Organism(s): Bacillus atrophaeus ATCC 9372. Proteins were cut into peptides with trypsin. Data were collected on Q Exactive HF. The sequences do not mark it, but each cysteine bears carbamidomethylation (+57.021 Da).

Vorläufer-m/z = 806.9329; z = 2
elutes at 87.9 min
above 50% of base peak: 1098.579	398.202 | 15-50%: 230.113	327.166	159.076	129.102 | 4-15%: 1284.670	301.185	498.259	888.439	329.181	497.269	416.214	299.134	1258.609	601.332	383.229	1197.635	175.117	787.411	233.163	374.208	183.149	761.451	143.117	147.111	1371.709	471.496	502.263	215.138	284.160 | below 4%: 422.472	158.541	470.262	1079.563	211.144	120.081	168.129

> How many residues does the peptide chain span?
The peptide is 15 residues long.

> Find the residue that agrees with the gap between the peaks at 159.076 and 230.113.
A difference of 71.037 is observed; it matches alanine (A), residue mass 71.037.

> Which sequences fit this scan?
TGAVSVPIYQVSTYK
Reliability: 99%

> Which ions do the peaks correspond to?
129.10 -> y1-H2O | 147.11 -> y1 | 159.08 -> b2 | 183.15 -> int. PI-CO | 211.14 -> int. PI | 230.11 -> b3 | 284.16 -> int. SVP | 301.19 -> a4 | 329.18 -> b4 | 374.21 -> int. PIY | 383.23 -> int. VSVP | 398.20 -> b5-H2O | 416.21 -> b5 | 497.27 -> b6-H2O | 498.26 -> y4 | 502.26 -> int. PIYQ | 601.33 -> int. PIYQV | 888.44 -> y7 | 1098.58 -> y9 | 1197.64 -> y10 | 1284.67 -> y11

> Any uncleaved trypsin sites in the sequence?
It has none.

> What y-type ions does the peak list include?
y1, y4, y7, y9, y10 and y11.

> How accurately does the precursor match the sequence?
Theoretical m/z 806.9327; mass error +0.3 ppm.